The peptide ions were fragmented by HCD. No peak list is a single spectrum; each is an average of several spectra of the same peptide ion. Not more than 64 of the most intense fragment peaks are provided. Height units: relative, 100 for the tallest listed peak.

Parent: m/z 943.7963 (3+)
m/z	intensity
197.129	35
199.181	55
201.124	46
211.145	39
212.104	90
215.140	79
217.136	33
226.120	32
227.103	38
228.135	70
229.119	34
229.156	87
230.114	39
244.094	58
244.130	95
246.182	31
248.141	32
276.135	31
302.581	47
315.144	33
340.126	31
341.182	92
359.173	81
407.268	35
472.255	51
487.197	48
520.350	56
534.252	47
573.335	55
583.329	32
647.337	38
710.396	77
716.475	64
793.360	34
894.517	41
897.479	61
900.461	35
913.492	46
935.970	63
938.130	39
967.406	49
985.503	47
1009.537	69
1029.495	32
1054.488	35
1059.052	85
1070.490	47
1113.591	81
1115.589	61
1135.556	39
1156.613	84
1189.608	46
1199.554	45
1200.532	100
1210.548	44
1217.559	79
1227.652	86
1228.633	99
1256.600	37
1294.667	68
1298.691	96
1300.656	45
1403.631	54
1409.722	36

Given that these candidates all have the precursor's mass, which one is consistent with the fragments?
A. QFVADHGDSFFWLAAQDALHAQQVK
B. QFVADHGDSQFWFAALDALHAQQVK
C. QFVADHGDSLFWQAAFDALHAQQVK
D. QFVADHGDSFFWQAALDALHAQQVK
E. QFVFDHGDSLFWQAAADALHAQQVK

Choice C, QFVADHGDSLFWQAAFDALHAQQVK. The b and y ion matches total 6 for A, 6 for B, 12 for C, 6 for D and 6 for E.

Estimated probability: 0.99
Fragment annotation: {"b11-17": 1200.532, "y12": 1298.691, "y2-17": 229.156, "y11": 1227.652, "y10": 1156.613, "b11": 1217.559, "y6": 710.396, "y9": 1009.537, "y5": 573.335, "b12": 1403.631, "b10": 1070.490, "b11-18": 1199.554, "y8": 894.517, "parent-17^3": 938.130, "y13-17": 1409.722, "b14-17^2": 793.360, "a2": 248.141, "y2": 246.182, "b2": 276.135}